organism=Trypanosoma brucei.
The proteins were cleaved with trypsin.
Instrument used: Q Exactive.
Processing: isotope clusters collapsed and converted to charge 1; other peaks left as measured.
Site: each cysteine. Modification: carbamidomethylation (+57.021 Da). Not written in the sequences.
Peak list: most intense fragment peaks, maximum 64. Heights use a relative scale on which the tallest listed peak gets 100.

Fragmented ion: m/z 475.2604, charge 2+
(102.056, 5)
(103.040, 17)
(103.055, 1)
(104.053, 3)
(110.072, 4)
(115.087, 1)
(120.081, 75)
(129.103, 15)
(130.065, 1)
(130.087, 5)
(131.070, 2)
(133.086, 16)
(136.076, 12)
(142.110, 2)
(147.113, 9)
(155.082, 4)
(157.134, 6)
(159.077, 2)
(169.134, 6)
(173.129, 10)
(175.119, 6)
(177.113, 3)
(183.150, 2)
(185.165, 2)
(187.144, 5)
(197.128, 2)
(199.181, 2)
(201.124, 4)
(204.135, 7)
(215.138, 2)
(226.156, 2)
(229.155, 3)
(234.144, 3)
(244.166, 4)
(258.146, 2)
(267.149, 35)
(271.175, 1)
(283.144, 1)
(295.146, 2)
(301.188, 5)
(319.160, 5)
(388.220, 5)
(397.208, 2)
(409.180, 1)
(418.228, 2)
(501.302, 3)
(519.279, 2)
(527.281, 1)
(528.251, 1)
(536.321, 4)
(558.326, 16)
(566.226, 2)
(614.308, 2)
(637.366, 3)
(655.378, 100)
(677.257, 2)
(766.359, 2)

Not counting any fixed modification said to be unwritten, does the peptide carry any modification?
Nope.

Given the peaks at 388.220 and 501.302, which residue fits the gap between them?
It works out to 113.082, which fits leucine or isoleucine (L/I) (residue mass 113.084).

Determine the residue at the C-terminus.
Lysine (K)

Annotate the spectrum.
immonium F = 120.081; y1-H2O = 129.103; y1-NH3 = 130.087; y1 = 147.113; internal PG = 155.082; internal LS-CO = 173.129; internal LS = 201.124; y2-H2O = 226.156; y2 = 244.166; internal GLS = 258.146; a2 = 267.149; b2 = 295.146; y3 = 301.188; y4 = 388.220; y5 = 501.302; y6 = 558.326; y7-H2O = 637.366; y7 = 655.378

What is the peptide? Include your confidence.
FFPGLSGPK [0.99]

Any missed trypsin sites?
It has none.

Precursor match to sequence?
Against the calculated m/z of 475.2607, the error is -0.7 ppm.

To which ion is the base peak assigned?
At m/z 655.378 the ion is y7, which denotes the last 7 residues (PGLSGPK), charge 1+.